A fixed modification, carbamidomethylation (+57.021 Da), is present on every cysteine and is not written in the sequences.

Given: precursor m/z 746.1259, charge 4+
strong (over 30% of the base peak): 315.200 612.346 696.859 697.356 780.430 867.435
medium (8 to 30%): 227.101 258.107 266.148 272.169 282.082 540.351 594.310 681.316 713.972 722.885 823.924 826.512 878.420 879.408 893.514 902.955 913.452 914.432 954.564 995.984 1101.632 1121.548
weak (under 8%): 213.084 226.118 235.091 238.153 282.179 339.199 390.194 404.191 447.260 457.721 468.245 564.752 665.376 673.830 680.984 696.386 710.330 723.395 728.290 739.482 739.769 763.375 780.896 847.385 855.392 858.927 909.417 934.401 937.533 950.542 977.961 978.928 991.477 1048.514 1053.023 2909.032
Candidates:
1. AKS(ph)PVFPALGEASSDDDLFQSAKPKPAK, confident, 99%
Modifications: phosphorylation on S3
Elemental formula: C130H206N33O45P
Monoisotopic mass: 2980.4583 Da
Share of listed intensity explained: 49%
Bonds covered: 16 of 27
Order not shown by the fragments: A1-F6, S14-D15, D17-L18, A22-K23, P24-K25, P26-K28
Fragment ions: 258.107 internal GEA | 282.179 internal PAL | 315.200 y3 | 339.199 internal PALG | 404.191 b7^2 | 447.260 b9-98^2 | 468.245 internal PALGE | 540.351 y5 | 612.346 b6-98 | 665.376 y12^2 | 710.330 b6 | 722.885 y13^2 | 739.482 y7 | 780.430 b8-98 | 823.924 y15^2 | 826.512 y8 | 858.927 y16-17^2 | 867.435 y16^2 | 878.420 b8 | 893.514 b9-98 | 902.955 y17^2 | 937.533 y9-17 | 950.542 b10-98 | 954.564 y9 | 991.477 b9 | 995.984 y19^2 | 1048.514 b10 | 1101.632 y10

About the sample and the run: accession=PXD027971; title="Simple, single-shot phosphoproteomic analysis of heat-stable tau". Species in the dataset: Macaca mulatta and Rattus norvegicus. Conditions of this sample: material: dorsolateral prefrontal cortex; time: 25.3 years of age; age group: aged; extract: heat-stable fraction, TiO2 phosphopeptide enrichment. The digest was prepared with trypsin. Measured on Q Exactive.